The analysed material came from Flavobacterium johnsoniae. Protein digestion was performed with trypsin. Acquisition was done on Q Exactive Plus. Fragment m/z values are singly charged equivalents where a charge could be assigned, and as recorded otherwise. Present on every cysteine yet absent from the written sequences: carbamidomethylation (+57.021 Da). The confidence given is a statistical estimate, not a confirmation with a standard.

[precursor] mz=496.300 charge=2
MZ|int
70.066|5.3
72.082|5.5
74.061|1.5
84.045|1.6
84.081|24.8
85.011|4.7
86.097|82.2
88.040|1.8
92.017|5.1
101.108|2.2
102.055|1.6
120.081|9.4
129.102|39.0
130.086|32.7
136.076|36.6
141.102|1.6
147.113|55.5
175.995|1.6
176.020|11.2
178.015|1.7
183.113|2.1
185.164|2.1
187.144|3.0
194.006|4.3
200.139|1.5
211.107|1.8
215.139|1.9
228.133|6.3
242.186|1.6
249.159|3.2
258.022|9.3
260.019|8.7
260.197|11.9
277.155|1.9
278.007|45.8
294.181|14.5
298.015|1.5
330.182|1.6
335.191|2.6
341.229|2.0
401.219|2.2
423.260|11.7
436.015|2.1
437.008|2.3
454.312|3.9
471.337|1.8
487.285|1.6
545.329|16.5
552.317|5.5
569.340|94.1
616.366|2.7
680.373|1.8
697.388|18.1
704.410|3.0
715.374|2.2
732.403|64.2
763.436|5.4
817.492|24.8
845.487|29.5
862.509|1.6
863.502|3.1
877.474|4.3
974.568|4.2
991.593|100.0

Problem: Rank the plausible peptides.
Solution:
- RALLDYLK (99%)

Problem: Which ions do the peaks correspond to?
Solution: 84.081: imm K-NH3, 86.097: imm L/I, 88.040: imm D, 101.108: imm K, 129.102: y1-H2O, 130.086: y1-NH3, 136.076: imm Y, 147.113: y1, 242.186: y2-H2O, 249.159: internal-YL-CO, 260.197: y2, 277.155: internal-YL, 341.229: b3, 423.260: y3, 454.312: b4, 552.317: b5-NH3, 569.340: b5, 704.410: a6, 715.374: b6-NH3, 732.403: b6, 817.492: a7, 845.487: b7, 991.593: parent

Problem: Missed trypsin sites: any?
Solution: 1, after R1.

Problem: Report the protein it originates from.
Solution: Small ribosomal subunit protein uS15 (rpsO, A5FJZ2), residues 63 to 70.